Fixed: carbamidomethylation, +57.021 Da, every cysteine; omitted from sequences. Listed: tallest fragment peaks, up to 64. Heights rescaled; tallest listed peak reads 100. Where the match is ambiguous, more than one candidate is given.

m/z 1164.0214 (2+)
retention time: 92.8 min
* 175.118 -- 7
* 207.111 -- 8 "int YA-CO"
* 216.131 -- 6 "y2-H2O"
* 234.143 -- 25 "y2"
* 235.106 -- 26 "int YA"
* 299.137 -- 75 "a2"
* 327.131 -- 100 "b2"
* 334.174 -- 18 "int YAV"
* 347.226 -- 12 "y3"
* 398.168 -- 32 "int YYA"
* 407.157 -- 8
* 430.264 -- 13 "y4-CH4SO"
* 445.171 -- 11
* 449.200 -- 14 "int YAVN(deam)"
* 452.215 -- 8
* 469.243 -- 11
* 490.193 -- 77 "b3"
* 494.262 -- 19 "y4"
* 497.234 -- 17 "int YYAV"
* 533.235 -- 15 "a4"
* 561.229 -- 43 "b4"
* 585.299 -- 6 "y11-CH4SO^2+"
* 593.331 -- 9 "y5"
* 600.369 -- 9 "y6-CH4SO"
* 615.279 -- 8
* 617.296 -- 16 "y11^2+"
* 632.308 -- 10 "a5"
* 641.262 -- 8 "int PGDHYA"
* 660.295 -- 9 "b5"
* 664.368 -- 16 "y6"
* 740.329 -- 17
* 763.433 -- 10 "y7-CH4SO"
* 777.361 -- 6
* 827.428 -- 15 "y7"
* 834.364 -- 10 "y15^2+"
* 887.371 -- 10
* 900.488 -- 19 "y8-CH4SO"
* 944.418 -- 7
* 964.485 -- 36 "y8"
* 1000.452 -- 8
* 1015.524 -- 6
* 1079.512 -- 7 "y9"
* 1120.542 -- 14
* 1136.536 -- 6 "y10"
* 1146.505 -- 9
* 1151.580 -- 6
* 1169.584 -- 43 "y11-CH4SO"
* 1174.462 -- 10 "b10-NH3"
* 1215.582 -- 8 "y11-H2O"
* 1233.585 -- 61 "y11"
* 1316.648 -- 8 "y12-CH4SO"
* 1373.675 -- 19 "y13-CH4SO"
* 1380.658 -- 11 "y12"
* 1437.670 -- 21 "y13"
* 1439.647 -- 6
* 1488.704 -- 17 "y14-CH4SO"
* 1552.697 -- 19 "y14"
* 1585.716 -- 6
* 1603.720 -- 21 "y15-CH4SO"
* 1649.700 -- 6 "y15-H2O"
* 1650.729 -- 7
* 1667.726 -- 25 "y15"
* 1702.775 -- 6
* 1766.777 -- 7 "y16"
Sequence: YYYAVN(deam)DGFPGDHYAVM(ox)ISK
Assignment confidence: confident, 99%
Alternatives: -
Chemical formula: C108H147N23O33S; Precursor error: +1.3 ppm; Share of listed intensity explained: 86%; Bond coverage: 17 of 19; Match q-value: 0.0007; Measured neutral mass: 2326.028 Da; Residues the ladder does not order: S19-K20

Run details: Digestion protease: trypsin. Acquired on Q Exactive Plus with HCD.